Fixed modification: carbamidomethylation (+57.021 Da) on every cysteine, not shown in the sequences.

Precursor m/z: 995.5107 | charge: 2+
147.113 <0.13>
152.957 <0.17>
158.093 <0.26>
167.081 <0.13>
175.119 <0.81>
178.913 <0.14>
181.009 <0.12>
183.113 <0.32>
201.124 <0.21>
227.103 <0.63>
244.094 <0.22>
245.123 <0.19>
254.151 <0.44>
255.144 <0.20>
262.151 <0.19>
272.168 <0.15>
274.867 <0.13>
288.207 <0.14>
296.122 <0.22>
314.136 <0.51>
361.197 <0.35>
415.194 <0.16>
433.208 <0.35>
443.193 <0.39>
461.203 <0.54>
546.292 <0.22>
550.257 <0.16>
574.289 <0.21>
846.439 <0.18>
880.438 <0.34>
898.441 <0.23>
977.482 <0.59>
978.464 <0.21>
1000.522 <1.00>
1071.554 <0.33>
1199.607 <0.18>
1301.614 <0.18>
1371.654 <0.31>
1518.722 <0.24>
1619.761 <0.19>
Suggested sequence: LSAVTFGDQAPGGGGGGLSVSR, probability 90%
Mass error: +7.7 ppm
Share of listed intensity explained: 43%
Cleavages seen: 10 of 21
From protein: Polycystin cation channel PKD1/PKD2 domain-containing protein (CHLRE_12g539650v5, A0A2K3D706)
Organism: Chlamydomonas reinhardtii
Observed mass: 1989.007 Da
Ions assigned: 1000.522 [y12], 175.119 [y1], 254.151 [b3-H2O], 1071.554 [y13], 183.113 [b2-H2O], 1371.654 [y16], 158.093 [y1-NH3], 1518.722 [y17], 244.094 [int DQ], 201.124 [b2], 1619.761 [y18], 262.151 [y2], 245.123 [y2-NH3], 1199.607 [y14], 846.439 [y10]

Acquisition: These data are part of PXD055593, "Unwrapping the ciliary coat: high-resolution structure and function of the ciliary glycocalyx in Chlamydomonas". Origin (species): Chlamydomonas reinhardtii. Protein cleavage by trypsin. Tandem mass spectra were obtained on Q Exactive HF by means of HCD fragmentation.